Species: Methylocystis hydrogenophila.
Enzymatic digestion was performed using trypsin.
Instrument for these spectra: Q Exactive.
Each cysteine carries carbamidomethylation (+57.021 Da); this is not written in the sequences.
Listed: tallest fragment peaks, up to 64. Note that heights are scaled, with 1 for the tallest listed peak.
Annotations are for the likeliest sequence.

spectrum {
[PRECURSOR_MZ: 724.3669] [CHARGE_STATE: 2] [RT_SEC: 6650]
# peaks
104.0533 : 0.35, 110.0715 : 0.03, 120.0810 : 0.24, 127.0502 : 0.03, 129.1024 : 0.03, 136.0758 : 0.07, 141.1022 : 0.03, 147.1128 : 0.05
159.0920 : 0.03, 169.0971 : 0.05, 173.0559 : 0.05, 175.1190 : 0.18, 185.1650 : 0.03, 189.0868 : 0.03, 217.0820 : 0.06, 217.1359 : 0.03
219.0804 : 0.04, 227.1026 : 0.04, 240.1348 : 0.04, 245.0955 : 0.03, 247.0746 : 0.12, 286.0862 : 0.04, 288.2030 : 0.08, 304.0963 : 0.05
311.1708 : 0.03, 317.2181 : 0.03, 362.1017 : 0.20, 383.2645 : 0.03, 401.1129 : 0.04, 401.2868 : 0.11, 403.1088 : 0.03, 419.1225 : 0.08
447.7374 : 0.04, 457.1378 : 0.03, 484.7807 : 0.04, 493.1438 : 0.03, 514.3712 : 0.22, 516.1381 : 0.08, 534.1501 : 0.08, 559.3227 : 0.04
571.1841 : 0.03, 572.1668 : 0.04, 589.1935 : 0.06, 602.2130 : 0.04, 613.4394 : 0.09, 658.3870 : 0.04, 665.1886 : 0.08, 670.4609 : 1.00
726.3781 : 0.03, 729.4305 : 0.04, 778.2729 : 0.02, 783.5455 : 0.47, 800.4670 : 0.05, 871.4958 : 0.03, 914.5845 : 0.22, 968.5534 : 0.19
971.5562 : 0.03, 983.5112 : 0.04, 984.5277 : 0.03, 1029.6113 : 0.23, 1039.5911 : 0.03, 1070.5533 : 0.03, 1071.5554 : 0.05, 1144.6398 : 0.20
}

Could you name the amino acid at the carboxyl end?
R = arginine.

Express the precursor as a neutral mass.
The calculation (m/z − 1.00728) × 2 returns 1446.719 Da.

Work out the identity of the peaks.
175.1190	y1 +R
288.2030	y2 +I
401.2868	y3 +L
514.3712	y4 +L
613.4394	y5 +V
670.4609	y6 +G
783.5455	y7 +I
914.5845	y8 +M
1029.6113	y9 +D
1144.6398	y10 +D
173.0559	b2 +GD
304.0963	b3 +M
419.1225	b4 +D
534.1501	b5 +D
665.1886	b6 +M
778.2729	b7 +I
286.0862	b3-H2O
401.1129	b4-H2O
516.1381	b5-H2O
219.0804	DM-CO internal
247.0746	DM internal
362.1017	DMD internal
383.2645	IGVL internal
493.1438	MDDM internal
104.0533	imm. M

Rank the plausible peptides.
GDMDDMIGVLLIR [very high]

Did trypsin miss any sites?
The peptide contains none.

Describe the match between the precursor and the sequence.
The mass error is -1.3 ppm, as the calculated m/z is 724.3678.